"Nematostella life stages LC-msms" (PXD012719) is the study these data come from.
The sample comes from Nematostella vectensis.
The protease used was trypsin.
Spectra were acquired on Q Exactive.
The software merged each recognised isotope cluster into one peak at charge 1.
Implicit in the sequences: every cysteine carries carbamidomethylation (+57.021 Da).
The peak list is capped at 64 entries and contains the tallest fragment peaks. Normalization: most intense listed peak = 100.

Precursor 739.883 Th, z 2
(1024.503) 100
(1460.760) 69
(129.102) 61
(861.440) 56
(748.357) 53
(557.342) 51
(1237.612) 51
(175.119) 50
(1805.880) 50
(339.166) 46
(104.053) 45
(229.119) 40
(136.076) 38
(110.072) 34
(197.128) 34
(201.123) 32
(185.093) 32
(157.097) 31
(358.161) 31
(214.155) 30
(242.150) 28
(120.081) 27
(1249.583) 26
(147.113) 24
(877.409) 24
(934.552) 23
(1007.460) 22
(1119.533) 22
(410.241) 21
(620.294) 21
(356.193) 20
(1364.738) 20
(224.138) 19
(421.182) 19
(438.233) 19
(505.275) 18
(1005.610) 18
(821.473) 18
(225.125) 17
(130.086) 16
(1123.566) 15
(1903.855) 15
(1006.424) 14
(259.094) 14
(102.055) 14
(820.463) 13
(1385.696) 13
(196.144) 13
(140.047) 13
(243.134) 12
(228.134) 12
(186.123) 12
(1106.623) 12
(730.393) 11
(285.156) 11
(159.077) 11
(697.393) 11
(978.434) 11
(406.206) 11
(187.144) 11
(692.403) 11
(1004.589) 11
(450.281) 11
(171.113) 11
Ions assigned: 175.119 = y1 +R | 406.206 = y4 +SGS | 505.275 = y5 +V | 620.294 = y6 +D | 748.357 = y7 +Q | 861.440 = y8 +L | 1024.503 = y9 +Y | 1123.566 = y10 +V | 1237.612 = y11 +N | 242.150 = b2 +QL | 356.193 = b3 +N | 224.138 = b2-H2O | 225.125 = b2-NH3 | 339.166 = b3-NH3 | 438.233 = b4-NH3 | 214.155 = a2 | 136.076 = imm. Y
Match: QLNVYLQDVSGSR (confidence 99%)
Modified residues: none; Theoretical neutral mass: 1477.7525 Da; Bonds covered: 9 of 12; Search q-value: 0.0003; Source protein: MAM domain-containing protein (NEMVEDRAFT_v1g202227, A7RU67); Position in protein: 106-118; Neutral mass: 1477.751 Da; Order taken from the database: Q1-L2, S10-S12